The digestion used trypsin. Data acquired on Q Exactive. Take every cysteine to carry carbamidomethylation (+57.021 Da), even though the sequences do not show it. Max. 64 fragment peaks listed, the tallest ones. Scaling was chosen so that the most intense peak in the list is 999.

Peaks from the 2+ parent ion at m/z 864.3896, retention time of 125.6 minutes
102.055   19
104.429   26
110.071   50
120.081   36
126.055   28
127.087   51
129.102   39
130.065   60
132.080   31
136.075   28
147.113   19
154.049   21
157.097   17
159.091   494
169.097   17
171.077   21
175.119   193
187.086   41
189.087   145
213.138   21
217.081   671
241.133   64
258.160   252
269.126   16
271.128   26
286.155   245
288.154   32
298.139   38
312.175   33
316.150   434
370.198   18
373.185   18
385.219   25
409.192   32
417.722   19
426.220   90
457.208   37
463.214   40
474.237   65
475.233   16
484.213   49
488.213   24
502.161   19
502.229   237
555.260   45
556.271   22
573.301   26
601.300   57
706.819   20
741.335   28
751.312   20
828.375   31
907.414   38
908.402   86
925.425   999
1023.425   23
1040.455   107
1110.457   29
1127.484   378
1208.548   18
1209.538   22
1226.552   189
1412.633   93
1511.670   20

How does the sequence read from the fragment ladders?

Precursor neutral mass is 1726.765 Da (m/z 864.3896, charge state 2+).

y-ion series, C-terminus onward, starting at 19.018 (water plus a proton):
y1 175.119: +156.101 = R
y2 312.175: +137.056 = H
y3 426.220: +114.045 = N
y4 555.260: +129.040 = E
y5 741.335: +186.075 = W
y6 828.375: +87.040 = S
y7 925.425: +97.050 = P
y8 1040.455: +115.030 = D
y9 1127.484: +87.029 = S
y10 1226.552: +99.068 = V
y11 1412.633: +186.081 = W
MH+ exceeds the last y ion by 315.14, corresponding to possibly E + W

b series read N-terminus first; origin at a proton (1.007):
b2 217.081: +216.074 = possibly D + T, or E + S
b3 316.150: +99.069 = V
b4 502.229: +186.079 = W
b5 601.300: +99.071 = V

Putting the steps together: (216.074 Da)VWVSDPSWENHR. This is not a full sequence.

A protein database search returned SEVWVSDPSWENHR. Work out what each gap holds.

SE accounts for the 216.074 gap (calc. 216.075).
Its calculated mass is 1726.770 Da, and the precursor gives 1726.765.

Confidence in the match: 99%
Annotation:
925.425 → y7
217.081 → b2
159.091 → imm W
316.150 → b3
1127.484 → y9
258.160 → internal VW-CO
286.155 → internal VW
502.229 → b4
175.119 → y1
1226.552 → y10
189.087 → a2
1040.455 → y8
1412.633 → y11
426.220 → y3
908.402 → y7-NH3
474.237 → a4
601.300 → b5
110.071 → imm H
484.213 → b4-H2O
555.260 → y4
463.214 → y7^2
298.139 → b3-H2O
907.414 → y7-H2O
312.175 → y2
409.192 → y3-NH3
288.154 → a3
828.375 → y6
1110.457 → y9-NH3
741.335 → y5
573.301 → a5
488.213 → internal WVSD
1023.425 → y8-NH3
706.819 → y11^2
751.312 → internal PSWENH
102.055 → imm E
373.185 → internal WVS
1208.548 → y10-H2O